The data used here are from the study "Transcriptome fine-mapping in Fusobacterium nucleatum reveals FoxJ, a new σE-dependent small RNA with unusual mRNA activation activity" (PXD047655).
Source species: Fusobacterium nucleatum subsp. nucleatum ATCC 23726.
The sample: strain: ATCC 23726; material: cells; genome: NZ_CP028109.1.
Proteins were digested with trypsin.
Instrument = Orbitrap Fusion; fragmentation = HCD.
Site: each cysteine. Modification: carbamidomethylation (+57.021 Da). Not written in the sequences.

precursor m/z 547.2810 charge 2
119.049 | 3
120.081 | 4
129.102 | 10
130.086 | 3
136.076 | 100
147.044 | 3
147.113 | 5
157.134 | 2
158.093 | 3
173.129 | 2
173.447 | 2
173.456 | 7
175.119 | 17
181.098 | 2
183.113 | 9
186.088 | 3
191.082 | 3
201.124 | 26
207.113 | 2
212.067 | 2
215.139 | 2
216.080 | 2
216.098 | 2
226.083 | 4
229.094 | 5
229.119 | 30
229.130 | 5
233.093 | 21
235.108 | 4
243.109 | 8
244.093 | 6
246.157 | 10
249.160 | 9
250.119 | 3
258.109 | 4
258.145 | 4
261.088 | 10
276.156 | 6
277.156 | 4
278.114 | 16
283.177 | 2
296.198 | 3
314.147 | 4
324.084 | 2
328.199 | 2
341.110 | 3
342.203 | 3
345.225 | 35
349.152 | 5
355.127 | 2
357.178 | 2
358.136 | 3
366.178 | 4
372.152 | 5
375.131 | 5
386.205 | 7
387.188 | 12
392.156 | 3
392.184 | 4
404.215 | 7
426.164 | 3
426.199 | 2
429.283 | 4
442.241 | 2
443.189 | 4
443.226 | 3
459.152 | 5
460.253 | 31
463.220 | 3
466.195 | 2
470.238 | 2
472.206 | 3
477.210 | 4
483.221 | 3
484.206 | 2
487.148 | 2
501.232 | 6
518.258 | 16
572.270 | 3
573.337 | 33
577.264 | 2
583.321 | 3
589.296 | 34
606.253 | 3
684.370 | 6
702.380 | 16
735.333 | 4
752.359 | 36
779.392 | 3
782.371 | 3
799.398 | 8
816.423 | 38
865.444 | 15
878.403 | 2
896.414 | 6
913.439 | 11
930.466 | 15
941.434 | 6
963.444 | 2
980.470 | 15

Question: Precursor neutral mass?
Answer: (m/z − 1.00728) × 2 = 1092.547 Da.

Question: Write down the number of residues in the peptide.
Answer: 9 residues long.

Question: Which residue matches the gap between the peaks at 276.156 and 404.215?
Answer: Peak-to-peak difference 128.059; matches glutamine (Q), residue mass 128.059.

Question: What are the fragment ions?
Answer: 147.113 y1, 276.156 y2, 404.215 y3, 518.258 y4, 589.296 y5, 752.359 y6, 865.444 y7, 980.470 y8, 229.119 b2, 342.203 b3, 129.102 y1-18, 130.086 y1-17, 258.145 y2-18, 386.205 y3-18, 387.188 y3-17, 501.232 y4-17, 572.270 y5-17, 735.333 y6-17, 963.444 y8-17, 201.124 a2, 158.093 int. AN-28, 186.088 int. AN, 207.113 int. YA-28, 235.108 int. YA, 243.109 int. NQ, 249.160 int. IY-28, 258.109 int. QE, 277.156 int. IY, 314.147 int. ANQ, 349.152 int. YAN, 372.152 int. NQE, 392.184 int. DIY, 443.189 int. ANQE, 463.220 int. DIYA, 477.210 int. YANQ, 136.076 imm. Y

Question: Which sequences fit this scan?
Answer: IDIYANQEK (99%)
Probably mixed in: YNNELDVAR (2+, m/z 547.27): 175.119 y1, 246.157 y2, 278.114 b2, 345.225 y3, 392.156 b3, 460.253 y4, 573.337 y5, 702.380 y6, 816.423 y7, 930.466 y8